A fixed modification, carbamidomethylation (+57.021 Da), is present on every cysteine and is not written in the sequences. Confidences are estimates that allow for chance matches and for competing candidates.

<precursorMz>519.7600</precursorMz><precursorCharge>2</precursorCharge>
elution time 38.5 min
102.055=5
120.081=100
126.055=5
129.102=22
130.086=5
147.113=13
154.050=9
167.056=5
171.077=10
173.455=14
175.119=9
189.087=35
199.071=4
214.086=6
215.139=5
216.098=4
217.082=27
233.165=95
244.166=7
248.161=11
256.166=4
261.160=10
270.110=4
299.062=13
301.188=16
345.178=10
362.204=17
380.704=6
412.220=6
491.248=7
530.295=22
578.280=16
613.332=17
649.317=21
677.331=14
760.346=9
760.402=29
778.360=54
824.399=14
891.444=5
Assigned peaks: y1 +K (147.113); y2 +T (248.161); y3 +N (362.204); y4 +E (491.248); y5 +S (578.280); y6 +A (649.317); y7 +E (778.360); y8 +I (891.444); b2 +FI (261.160); y1-H2O (129.102); y1-NH3 (130.086); y3-NH3 (345.178); y7-H2O (760.346); a2 (233.165); int. NT (216.098); imm. E (102.055); imm. F (120.081)
Best match: FIEASENTK [secure]
Formula: C45H71N11O17
Mass error: +2.4 ppm
Source protein: Lipoprotein (HMPREF0397_1594, D5REF9)
Protein positions: 59-67
Taxon: Fusobacterium nucleatum
Measured neutral mass: 1037.505 Da
Probably mixed in: SEFM[+15.9949]TQGPK, charge 2, m/z 520.74; its peaks: b2 (217.082); y2 (244.166); y3 (301.188); y5 (530.295); y6 (677.331); y7 (824.399)

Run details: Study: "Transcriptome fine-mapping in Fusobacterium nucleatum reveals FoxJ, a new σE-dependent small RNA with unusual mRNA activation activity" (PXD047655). Sample organism: Fusobacterium nucleatum subsp. nucleatum ATCC 23726. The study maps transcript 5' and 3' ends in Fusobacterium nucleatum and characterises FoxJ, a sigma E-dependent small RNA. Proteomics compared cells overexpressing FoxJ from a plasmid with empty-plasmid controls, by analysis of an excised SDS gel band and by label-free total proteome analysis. The sample: strain: ATCC 23726; material: cells; genome: NZ_CP028109.1. The sample was digested using trypsin. MS2 spectra: HCD, acquired on Orbitrap Fusion.